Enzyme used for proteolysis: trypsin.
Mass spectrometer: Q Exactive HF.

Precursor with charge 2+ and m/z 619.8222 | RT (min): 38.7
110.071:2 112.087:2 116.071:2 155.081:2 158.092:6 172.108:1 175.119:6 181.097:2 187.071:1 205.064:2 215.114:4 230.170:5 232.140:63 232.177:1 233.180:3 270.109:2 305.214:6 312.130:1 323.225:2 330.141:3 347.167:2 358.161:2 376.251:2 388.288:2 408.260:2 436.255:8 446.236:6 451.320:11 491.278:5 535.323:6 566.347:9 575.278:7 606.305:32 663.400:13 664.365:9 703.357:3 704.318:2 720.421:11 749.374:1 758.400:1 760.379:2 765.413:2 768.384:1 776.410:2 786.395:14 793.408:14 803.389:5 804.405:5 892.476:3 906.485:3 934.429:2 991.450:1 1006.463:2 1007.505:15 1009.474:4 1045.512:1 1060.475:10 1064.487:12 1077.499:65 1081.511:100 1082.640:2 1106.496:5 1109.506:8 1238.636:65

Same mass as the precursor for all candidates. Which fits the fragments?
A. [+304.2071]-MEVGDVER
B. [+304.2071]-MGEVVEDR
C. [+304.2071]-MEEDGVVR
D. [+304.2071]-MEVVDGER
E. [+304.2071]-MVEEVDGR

The answer is E.

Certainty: 99%
Fragment ions: 112.09 imm. R-NH3; 158.09 y_1-NH3+; 175.12 y_1+; 215.11 y_2-NH3+; 232.14 y_2+; 305.21 tag ion; 330.14 y_3-NH3+; 347.17 y_3+; 358.16 internal VEE; 408.26 a_1+; 436.26 b_1+; 446.24 y_4+; 535.32 b_2+; 575.28 y_5+; 664.37 b_3+; 704.32 y_6+; 765.41 a_4+; 793.41 b_4+; 803.39 y_7+; 892.48 b_5+; 1007.51 b_6+; 1238.64 prec+